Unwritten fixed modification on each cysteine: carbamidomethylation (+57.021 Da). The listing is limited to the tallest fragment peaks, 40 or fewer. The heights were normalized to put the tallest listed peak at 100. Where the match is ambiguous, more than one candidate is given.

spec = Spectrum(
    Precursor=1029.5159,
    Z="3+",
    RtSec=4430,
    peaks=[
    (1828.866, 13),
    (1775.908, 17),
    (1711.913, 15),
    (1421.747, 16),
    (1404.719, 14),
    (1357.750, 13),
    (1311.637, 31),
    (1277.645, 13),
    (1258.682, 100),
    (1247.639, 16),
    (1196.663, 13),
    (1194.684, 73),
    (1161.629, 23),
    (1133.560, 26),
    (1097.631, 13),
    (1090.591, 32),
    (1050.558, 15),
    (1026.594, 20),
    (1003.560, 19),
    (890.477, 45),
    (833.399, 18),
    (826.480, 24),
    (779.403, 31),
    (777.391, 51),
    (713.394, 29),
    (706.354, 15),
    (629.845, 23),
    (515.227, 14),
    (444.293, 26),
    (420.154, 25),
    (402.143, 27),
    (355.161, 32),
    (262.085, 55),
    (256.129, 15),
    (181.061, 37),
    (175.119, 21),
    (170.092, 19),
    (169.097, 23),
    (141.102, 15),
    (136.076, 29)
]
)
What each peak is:
- y1 +R, 175.119
- y4 +AVV, 444.293
- y6 +M[Oxidation]D, 706.354
- y7 +A, 777.391
- y8 +I, 890.477
- y9 +L, 1003.560
- y10 +S, 1090.591
- y11 +A, 1161.629
- y12 +P, 1258.682
- y12^2+, 629.845
- y13 +Y, 1421.747
- y17, 1775.908
- y25^2+, 1277.645
- b2 +NM[Oxidation], 262.085
- b4 +GT, 420.154
- b13, 1311.637
- b17^2+, 833.399
- b18 +Y, 1828.866
- y7-64, 713.394
- y8-64, 826.480
- y10-64, 1026.594
- y11-64, 1097.631
- y12-64, 1194.684
- y13-64, 1357.750
- y13-17, 1404.719
- b4-18, 402.143
- b5-18, 515.227
- b13-64, 1247.639
- int PA-28, 141.102
- int PA, 169.097
- int PAS, 256.129
- int DPAA, 355.161
- immonium Y, 136.076
Shortlist: {"NM[Oxidation]GTIGGVISHLDPAADYPASLIAM[Oxidation]DAVVR": 0.90}
Monoisotopic mass: 3085.5213 Da
Precursor error: +1.5 ppm
Share of listed intensity explained: 85%
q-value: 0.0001
Measured neutral mass: 3085.526 Da
Residues the ladder does not order: N1-M2, G3-T4, G6-D13, P14-D17, M25-D26, A27-V29

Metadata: Recorded for this sample: organism: Metallosphaera javensis; material: whole cells; treatment: none (host monoculture). The proteins underwent trypsin digestion. Spectra were recorded on Orbitrap Exploris 480 using HCD fragmentation.